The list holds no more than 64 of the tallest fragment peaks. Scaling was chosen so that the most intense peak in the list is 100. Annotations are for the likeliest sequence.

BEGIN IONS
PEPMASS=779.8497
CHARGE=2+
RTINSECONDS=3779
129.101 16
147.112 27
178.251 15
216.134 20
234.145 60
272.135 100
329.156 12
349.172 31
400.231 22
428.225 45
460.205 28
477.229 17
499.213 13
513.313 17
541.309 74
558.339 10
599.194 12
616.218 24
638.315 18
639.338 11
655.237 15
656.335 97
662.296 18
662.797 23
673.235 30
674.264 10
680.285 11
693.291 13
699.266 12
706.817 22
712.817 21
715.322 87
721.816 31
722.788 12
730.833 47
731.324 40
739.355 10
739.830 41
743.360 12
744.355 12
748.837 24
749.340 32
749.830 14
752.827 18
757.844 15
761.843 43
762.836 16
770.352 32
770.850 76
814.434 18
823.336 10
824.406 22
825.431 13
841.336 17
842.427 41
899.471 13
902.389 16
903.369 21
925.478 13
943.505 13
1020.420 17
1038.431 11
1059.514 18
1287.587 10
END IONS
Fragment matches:
147.112,y1 +K
234.145,y2 +S
349.172,y3 +D
477.229,y4 +Q
616.218,y5 +D(al)
903.369,y8 +SVT
272.135,b2 +RD
329.156,b3 +G
428.225,b4 +V
541.309,b5 +L
656.335,b6 +D
743.360,b7 +S
842.427,b8 +V
129.101,y1-18
216.134,y2-18
460.205,y4-17
599.194,y5-17
693.291,y13-17(2+)
638.315,b6-18
925.478,b9-18
400.231,a4
513.313,a5
770.850,p-18(2+)
Sequences that fit:
1. RDGVLDSVTDQDSK + an aluminium ion in place of three protons (+23.958 Da) (site open) (confidence 90%)
Observed mass: 1557.685 Da

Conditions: Sample conditions: organism: Saccharomyces cerevisiae. The proteins had been digested by trypsin. Dissociation method: HCD.